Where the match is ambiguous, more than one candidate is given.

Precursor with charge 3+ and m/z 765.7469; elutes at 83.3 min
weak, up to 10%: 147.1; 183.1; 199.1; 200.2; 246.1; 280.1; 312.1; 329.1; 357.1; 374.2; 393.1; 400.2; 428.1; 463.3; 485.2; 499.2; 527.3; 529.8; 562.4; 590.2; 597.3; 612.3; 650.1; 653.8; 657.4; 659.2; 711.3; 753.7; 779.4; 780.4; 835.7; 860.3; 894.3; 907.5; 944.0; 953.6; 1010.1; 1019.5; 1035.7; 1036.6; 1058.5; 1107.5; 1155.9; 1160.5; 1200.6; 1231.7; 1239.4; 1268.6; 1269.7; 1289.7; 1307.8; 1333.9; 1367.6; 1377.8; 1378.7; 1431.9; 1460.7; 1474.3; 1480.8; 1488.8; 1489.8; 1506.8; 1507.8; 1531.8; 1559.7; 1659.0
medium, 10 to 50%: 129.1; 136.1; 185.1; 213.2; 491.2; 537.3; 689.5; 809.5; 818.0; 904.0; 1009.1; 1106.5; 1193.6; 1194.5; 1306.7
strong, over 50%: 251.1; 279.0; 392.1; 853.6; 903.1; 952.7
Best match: DYLVVAQEALSAQKEIYQVK
Probability: 99%
Mods: none
Formula: C104H167N25O33
Intensity explained: 76%
Bonds covered: 17 of 19
Protein's organism: Mus musculus
Measured neutral mass: 2294.219 Da
Labelled peaks: 147.1 (y1) | 246.1 (y2) | 374.2 (y3) | 537.3 (y4) | 779.4 (y6) | 907.5 (y7) | 1035.7 (y8) | 1106.5 (y9) | 1193.6 (y10) | 597.3 (y10^2) | 1306.7 (y11) | 653.8 (y11^2) | 1377.8 (y12) | 689.5 (y12^2) | 1506.8 (y13) | 818.0 (y14^2) | 853.6 (y15^2) | 903.1 (y16^2) | 952.7 (y17^2) | 1009.1 (y18^2) | 279.0 (b2) | 392.1 (b3) | 491.2 (b4) | 590.2 (b5) | 129.1 (y1-18) | 357.1 (y3-17) | 251.1 (a2) | 463.3 (a4) | 136.1 (Y immonium) | 393.1 (b3+i) | 780.4 (y6+i) | 1036.6 (y8+i) | 1107.5 (y9+i) | 1194.5 (y10+i) | 1307.8 (y11+i) | 1378.7 (y12+i) | 1507.8 (y13+i)

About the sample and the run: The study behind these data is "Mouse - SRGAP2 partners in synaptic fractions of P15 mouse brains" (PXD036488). The sample was prepared from Mus musculus. The sample: strain: Swiss; material: brain synaptic membrane fraction; time: postnatal day 15; extract: co-immunoprecipitation, on-bead tryptic digest. Cleaved with trypsin. Instrument: Orbitrap Fusion; fragmentation: HCD. The fragment scans are low resolution (about ±0.5 m/z).